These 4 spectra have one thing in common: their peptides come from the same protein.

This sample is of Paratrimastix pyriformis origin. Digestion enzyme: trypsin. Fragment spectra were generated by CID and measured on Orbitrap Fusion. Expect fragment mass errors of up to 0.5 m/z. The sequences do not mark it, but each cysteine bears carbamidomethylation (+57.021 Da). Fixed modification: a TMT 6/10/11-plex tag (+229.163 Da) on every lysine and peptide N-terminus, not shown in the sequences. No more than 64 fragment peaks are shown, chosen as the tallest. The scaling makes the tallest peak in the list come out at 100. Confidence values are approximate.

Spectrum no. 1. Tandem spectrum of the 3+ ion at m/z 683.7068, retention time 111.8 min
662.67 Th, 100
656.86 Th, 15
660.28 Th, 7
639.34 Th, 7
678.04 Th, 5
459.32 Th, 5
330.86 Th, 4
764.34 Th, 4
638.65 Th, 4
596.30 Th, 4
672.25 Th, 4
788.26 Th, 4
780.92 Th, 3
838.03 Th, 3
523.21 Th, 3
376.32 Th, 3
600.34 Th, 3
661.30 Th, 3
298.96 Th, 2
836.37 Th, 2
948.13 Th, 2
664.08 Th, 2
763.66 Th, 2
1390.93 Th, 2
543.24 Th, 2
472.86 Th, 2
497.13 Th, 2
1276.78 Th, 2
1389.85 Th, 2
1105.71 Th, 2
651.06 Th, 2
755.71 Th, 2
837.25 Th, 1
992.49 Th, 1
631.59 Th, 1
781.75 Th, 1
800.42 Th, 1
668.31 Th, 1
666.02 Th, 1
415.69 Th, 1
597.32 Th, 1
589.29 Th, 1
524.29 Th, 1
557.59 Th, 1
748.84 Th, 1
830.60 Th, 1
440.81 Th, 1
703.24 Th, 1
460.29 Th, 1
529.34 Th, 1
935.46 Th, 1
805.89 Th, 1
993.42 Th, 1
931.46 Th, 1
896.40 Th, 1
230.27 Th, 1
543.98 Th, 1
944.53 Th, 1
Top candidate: DMLAQFGLNGIHM(+15.99)K - almost certain
Marked peaks:
764.34: b12^2+
638.65: b10^2+
788.26: b5
523.21: y2
376.32: y1
524.29: y2 M+1

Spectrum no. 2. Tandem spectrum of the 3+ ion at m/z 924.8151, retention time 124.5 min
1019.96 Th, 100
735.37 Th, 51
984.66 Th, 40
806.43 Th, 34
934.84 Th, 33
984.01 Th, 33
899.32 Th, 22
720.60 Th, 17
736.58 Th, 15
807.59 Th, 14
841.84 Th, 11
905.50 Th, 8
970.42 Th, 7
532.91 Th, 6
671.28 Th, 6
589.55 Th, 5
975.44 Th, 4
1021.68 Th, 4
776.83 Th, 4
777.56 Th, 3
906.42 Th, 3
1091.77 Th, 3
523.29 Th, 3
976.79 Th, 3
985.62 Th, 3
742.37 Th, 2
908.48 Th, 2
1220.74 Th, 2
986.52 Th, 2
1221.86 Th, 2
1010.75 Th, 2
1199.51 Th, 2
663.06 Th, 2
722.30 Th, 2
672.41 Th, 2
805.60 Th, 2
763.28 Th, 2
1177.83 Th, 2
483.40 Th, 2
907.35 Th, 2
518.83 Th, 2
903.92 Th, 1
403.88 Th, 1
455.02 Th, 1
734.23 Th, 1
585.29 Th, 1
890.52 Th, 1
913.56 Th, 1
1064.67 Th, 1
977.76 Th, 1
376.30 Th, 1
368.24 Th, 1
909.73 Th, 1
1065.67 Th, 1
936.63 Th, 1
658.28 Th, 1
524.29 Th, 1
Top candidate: AGQVHADGVIFDIEDAVAPDM(+15.99)K - almost certain
Marked peaks:
1019.96: b18^2+
735.37: y4
806.43: y5
934.84: b16^2+
984.01: b17^2+
899.32: b15^2+
720.60: b12^2+
807.59: y5 M+1
841.84: b14^2+
905.50: y6
532.91: b9^2+
589.55: b10^2+
776.83: b13^2+
906.42: y6 M+1
523.29: y2
908.48: b7
1220.74: y9
1221.86: y9 M+1
663.06: b11^2+
722.30: b5
524.29: y2 M+1

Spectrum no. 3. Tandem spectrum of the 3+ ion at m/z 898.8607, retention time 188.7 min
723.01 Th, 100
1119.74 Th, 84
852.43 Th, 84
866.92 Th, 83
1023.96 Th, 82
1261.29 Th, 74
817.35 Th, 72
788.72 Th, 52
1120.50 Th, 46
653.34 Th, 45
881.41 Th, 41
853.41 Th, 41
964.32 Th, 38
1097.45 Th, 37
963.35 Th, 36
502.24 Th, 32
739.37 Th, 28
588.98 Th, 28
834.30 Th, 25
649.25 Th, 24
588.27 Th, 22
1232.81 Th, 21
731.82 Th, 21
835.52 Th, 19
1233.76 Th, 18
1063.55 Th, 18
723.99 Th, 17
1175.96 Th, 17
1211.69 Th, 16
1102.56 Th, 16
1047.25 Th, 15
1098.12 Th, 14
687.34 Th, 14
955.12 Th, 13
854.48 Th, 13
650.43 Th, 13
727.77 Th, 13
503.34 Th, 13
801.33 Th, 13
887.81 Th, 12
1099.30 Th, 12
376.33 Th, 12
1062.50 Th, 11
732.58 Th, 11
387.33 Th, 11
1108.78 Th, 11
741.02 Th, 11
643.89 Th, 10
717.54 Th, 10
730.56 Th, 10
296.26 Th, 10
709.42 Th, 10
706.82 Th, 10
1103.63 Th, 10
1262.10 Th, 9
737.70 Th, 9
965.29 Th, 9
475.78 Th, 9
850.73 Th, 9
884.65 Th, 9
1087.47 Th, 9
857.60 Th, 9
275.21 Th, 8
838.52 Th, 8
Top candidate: SPVLLLPLIESALGVENAFDIVR - almost certain
Marked peaks:
723.01: b12-H2O^2+
852.43: b6
866.92: b15^2+
1023.96: b18^2+
788.72: b13^2+
853.41: b6 M+1
1097.45: b19^2+
963.35: y8
502.24: y4
739.37: b5
834.30: y7
649.25: y5
731.82: b12^2+
650.43: y5 M+1
503.34: y4 M+1
1062.50: y9
857.60: b15-H2O^2+

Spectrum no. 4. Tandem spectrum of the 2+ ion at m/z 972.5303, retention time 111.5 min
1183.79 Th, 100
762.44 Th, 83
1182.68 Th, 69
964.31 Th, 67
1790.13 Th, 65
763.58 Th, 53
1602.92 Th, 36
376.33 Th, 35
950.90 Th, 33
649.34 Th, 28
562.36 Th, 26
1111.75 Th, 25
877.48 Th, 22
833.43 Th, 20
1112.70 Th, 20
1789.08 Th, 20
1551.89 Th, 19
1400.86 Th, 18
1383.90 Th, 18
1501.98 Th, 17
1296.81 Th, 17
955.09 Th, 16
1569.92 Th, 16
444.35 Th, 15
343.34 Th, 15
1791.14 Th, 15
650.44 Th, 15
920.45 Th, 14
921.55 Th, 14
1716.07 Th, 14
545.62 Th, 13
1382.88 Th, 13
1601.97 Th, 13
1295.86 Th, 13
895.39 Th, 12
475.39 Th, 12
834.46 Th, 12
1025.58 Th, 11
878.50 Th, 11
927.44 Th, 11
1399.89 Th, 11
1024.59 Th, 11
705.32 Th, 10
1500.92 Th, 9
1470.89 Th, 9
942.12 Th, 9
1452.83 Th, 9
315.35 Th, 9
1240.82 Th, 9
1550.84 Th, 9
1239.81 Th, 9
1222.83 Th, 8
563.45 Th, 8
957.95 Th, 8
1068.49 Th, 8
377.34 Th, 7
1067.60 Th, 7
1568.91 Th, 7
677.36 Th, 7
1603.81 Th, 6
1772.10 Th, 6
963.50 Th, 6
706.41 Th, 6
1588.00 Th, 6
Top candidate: LTTCQSFDLSSVK - almost certain
Marked peaks:
762.44: y5
1182.68: b8
763.58: y5 M+1
376.33: y1
649.34: y4
562.36: y3
1111.75: y8
877.48: y6
833.43: b5
1112.70: y8 M+1
1551.89: b12-NH3
444.35: b2
343.34: b1
650.44: y4 M+1
920.45: b6
1382.88: b10
1601.97: y12
1295.86: b9
475.39: y2
834.46: b5 M+1
878.50: y6 M+1
1399.89: y10
1024.59: y7
705.32: b4
1500.92: y11
1452.83: b11-NH3
315.35: a1
1550.84: b12-H2O
1239.81: y9
563.45: y3 M+1
377.34: y1 M+1
1067.60: b7
1568.91: b12
677.36: a4
963.50: precursor-H2O^2+
706.41: b4 M+1

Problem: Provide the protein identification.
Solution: Citrate lyase alpha chain (PAPYR_9652, A0ABQ8U7X2).

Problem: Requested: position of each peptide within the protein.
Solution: LTTCQSFDLSSVK (344-356), DMLAQFGLNGIHMK (637-650), AGQVHADGVIFDIEDAVAPDMK (718-739), SPVLLLPLIESALGVENAFDIVR (815-837).

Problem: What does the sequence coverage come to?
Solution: A total of 72 of 1005 residues (7%).